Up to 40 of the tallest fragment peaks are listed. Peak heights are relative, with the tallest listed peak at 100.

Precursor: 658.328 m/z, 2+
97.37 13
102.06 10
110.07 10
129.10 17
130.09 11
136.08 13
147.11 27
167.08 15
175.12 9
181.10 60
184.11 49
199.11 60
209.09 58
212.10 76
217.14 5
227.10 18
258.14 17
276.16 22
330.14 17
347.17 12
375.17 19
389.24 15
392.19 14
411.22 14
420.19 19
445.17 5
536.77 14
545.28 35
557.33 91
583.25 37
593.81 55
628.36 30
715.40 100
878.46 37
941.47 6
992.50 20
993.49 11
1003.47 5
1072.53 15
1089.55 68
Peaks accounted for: 147.11 y1 +K, 276.16 y2 +E, 389.24 y3 +L, 557.33 y5 +PA, 628.36 y6 +A, 715.40 y7 +S, 878.46 y8 +Y, 992.50 y9 +N, 1089.55 y10 +P, 545.28 y10^2, 593.81 y11^2 +P, 227.10 b2 +EP, 129.10 y1-H2O, 130.09 y1-NH3, 258.14 y2-H2O, 1072.53 y10-NH3, 536.77 y10-NH3^2, 209.09 b2-H2O, 420.19 b4-H2O, 583.25 b5-H2O, 102.06 a1, 199.11 a2, 184.11 PN-CO internal, 212.10 PN internal, 375.17 PNY internal, 411.22 PALE internal, 136.08 imm. Y
Assignment: EPPNYSAPALEK (0.99)
Modifications: none | Molecular formula: C59H90N14O20 | Theoretical neutral mass: 1314.6456 Da | Share of listed intensity explained: 84% | Cleavages seen: 10 of 11 | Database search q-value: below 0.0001 | Protein match: Regulatory protein, IclR (Pden_0188, A1AYG0) | Measured neutral mass: 1314.641 Da

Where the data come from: Sample organism: Paracoccus denitrificans SD1. Conditions of this sample: material: cells. Proteolysis was carried out with trypsin. Run on Orbitrap Exploris 480, fragmented with HCD.